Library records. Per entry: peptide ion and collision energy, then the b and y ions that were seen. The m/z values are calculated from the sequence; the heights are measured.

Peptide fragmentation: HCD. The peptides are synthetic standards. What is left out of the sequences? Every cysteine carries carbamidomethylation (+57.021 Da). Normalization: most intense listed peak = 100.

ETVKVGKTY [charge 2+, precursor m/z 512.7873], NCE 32
182.081	100	y1+
231.098	35	b2+
283.129	79	y2+
284.160	4	y5++
330.166	7	b3+
348.208	21	y6++
397.742	21	y7++
411.224	12	y3+
422.250	45	b8++
448.266	21	y8++
458.261	9	b4+
468.245	55	y4+
557.329	29	b5+
567.314	50	y5+
614.351	10	b6+
695.409	77	y6+
742.446	19	b7+
794.477	32	y7+
843.493	12	b8+
895.525	5	y8+

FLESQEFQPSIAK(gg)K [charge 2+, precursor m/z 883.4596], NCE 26
147.113	7	y1+
261.160	21	b2+
389.251	12	y2+
390.202	13	b3+
460.288	23	y3+
477.234	4	b4+
573.372	4	y4+
605.293	7	b5+
645.346	1	y10++
660.404	4	y5+
688.862	10	y11++
734.336	13	b6+
753.383	15	y12++
757.457	100	y6+
809.925	5	y13++
810.407	3	b13++
881.404	10	b7+
885.515	18	y7+
1009.463	19	b8+
1032.584	32	y8+
1161.626	25	y9+
1193.547	1	b10+
1289.685	9	y10+
1306.631	2	b11+
1376.717	17	y11+
1505.759	8	y12+
1619.806	3	b13+

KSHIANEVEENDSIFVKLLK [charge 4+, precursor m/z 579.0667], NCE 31
147.113	44	y1+
187.144	11	y3++
260.197	22	y2+
326.182	24	b6++
373.281	23	y3+
374.260	21	y6++
390.704	36	b7++
440.238	23	b8++
474.318	32	y8++
478.933	7	y12+++
501.376	34	y4+
504.759	24	b9++
531.832	11	y9++
569.280	23	b10++
588.853	43	y10++
600.444	32	y5+
626.302	12	b11++
651.357	18	b6+
653.374	77	y11++
683.815	14	b12++
717.896	70	y12++
727.331	10	b13++
747.513	100	y6+
767.430	42	y13++
780.400	50	b7+
831.951	30	y14++
860.597	24	y7+
879.468	34	b8+
947.629	21	y8+
1008.511	14	b9+
1062.656	12	y9+
1176.699	10	y10+

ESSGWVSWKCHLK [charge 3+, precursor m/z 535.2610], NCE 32
147.113	17	y1+
217.082	5	b2+
260.197	13	y2+
343.194	2	y5++
397.256	6	y3+
436.234	13	y6++
479.750	71	y7++
529.284	100	y8++
557.286	23	y4+
622.324	44	y9++
650.835	74	y10++
685.381	22	y5+
694.351	63	y11++
737.867	10	y12++
871.461	17	y6+
958.493	45	y7+
1057.561	12	y8+

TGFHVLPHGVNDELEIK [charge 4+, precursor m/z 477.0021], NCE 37
147.113	100	y1+
159.076	11	b2+
251.665	5	y4++
260.197	86	y2+
297.161	4	b8+++
306.145	3	b3+
376.708	2	b7++
387.205	2	b11+++
389.239	29	y3+
443.204	42	b4+
445.238	33	b8++
473.748	76	b9++
502.324	63	y4+
506.256	3	b14+++
523.283	9	b10++
542.272	41	b5+
577.296	3	y10++
580.304	20	b11++
625.822	3	y11++
631.366	8	y5+
637.817	33	b12++
655.356	38	b6+
702.339	7	b13++
746.393	3	y6+
752.409	11	b7+
860.436	3	y7+
889.468	7	b8+
946.489	2	b9+
1016.526	3	y9+

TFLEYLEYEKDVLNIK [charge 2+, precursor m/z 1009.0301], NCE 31
147.113	35	y1+
249.123	100	b2+
260.197	20	y2+
362.207	46	b3+
374.240	30	y3+
487.324	25	y4+
491.250	56	b4+
586.392	27	y5+
654.313	28	b5+
701.419	22	y6+
763.909	30	y12++
767.397	7	b6+
828.430	15	y13++
829.514	33	y7+
884.972	30	y14++
896.440	9	b7+
958.557	30	y8+
1121.620	40	y9+
1250.663	63	y10+
1363.747	40	y11+
1431.668	16	b11+
1526.810	29	y12+
1530.736	6	b12+

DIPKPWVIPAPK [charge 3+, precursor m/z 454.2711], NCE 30
147.113	14	y1+
206.631	5	y4++
229.118	19	b2+
244.166	53	y2+
315.203	5	y3+
412.255	72	y4+
454.266	91	b4+
518.321	14	y9++
525.340	14	y5+
566.847	23	y10++
624.408	26	y6+
737.398	2	b6+
810.487	19	y7+
836.466	5	b7+
907.540	100	y8+

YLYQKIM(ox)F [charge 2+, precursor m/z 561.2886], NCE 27
277.155	36	b2+
313.122	4	y2+
423.215	14	y6++
426.206	3	y3+
440.218	3	b3+
478.749	3	b7++
479.757	4	y7++
554.301	15	y4+
682.359	19	y5+
809.456	5	b6+
845.423	100	y6+
956.491	3	b7+
958.507	12	y7+

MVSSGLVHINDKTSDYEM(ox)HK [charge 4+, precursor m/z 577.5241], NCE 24
231.116	12	b2+
578.270	6	y14+++
634.972	4	y16+++
663.983	6	y17+++
692.296	2	y11++
692.993	100	y18+++
723.313	1	y5+
726.016	20	y19+++
748.838	1	y12++
817.367	5	y13++
866.902	2	y14++
925.372	1	y7+
951.954	2	y16++

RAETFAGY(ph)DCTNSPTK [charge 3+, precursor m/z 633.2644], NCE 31
147.113	19	y1+
228.146	3	b2+
248.160	9	y2+
345.213	45	y3+
357.188	12	b3+
404.187	8	y7++
432.245	34	y4+
458.236	40	b4+
546.288	27	y5+
605.304	100	b5+
611.726	8	y10++
647.336	47	y6+
676.341	94	b6+
733.363	67	b7+
807.367	36	y7+
922.393	53	y8+
976.392	18	b8+
1091.419	25	b9+
1165.423	11	y9+
1222.445	22	y10+
1293.482	5	y11+

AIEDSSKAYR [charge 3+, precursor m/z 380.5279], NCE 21
185.128	6	b2+
356.193	6	y6++
409.219	3	y3+
413.706	8	y7++
478.228	100	y8++
534.770	17	y9++
537.314	1	y4+
624.346	1	y5+
711.378	2	y6+

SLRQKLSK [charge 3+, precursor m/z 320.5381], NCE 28
147.113	45	y1+
201.123	23	b2+
234.145	100	y2+
307.193	8	b5++
347.229	49	y3+
357.224	37	b3+
363.735	32	b6++
380.245	49	y6++
407.251	14	b7++
436.787	36	y7++
485.283	26	b4+
613.378	46	b5+

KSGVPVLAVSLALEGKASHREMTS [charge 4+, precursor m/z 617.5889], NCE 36
104.052	11	imm(M)
106.050	42	y1+
137.081	2	b3++
207.098	4	y2+
216.134	4	b2+
235.142	5	b5++
254.118	2	y6+++
273.156	2	b3+
284.676	4	b6++
338.138	4	y3+
341.218	22	b7++
372.224	53	b4+
376.737	25	b8++
426.271	5	b9++
449.222	5	y12+++
469.277	20	b5+
469.787	5	b10++
523.756	5	y9++
552.267	29	y10++
568.345	100	b6+
616.788	27	y11++
623.282	13	y5+
673.330	47	y12++
681.429	58	b7+
699.377	4	y20+++
708.849	76	y13++
752.466	62	b8+
760.341	11	y6+
765.391	36	y14++
808.907	96	y15++
847.373	16	y7+
851.535	5	b9+
858.441	38	y16++
893.959	29	y17++
918.410	25	y8+
938.567	7	b10+
950.501	11	y18++
1046.505	5	y9+
1103.526	20	y10+
1232.569	7	y11+

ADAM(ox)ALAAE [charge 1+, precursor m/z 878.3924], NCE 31
148.060	3	y1+
187.071	2	b2+
219.098	4	y2+
258.108	28	b3+
405.144	78	b4+
476.181	100	b5+
589.265	61	b6+
660.302	35	b7+
731.339	8	b8+